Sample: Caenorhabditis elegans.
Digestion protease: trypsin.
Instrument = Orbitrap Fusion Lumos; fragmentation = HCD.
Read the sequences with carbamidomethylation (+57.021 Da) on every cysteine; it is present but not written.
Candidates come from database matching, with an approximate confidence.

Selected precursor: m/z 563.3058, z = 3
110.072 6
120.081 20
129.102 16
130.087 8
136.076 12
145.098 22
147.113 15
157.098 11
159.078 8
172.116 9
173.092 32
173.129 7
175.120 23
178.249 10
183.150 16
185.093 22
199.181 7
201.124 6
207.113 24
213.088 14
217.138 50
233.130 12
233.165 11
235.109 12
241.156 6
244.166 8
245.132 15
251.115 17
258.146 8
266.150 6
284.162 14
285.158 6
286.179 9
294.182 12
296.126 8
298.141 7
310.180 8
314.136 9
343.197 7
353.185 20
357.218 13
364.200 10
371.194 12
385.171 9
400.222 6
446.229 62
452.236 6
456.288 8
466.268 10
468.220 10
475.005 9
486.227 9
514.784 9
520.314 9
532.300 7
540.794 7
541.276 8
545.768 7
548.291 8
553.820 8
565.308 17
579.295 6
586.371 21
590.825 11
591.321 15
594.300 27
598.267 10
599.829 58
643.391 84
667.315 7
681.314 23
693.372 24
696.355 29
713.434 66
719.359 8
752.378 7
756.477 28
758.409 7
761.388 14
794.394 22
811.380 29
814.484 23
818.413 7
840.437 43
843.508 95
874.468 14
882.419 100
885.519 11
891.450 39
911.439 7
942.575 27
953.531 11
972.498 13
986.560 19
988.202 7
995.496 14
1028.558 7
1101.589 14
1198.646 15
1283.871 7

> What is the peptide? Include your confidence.
TAFGLPDTATPAEIKR
Estimated confidence: almost certain
Lower-ranked matches: none

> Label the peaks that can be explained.
immonium F at 120.081; a2 at 145.098; b2 at 173.092; y1 at 175.120; y6(2+) at 357.218; y11-H2O(2+) at 590.825; y11-NH3(2+) at 591.321; y11(2+) at 599.829; y6 at 713.434; y14(2+) at 758.409; y7 at 814.484; y8 at 885.519; y9 at 986.560; y10 at 1101.589; y11 at 1198.646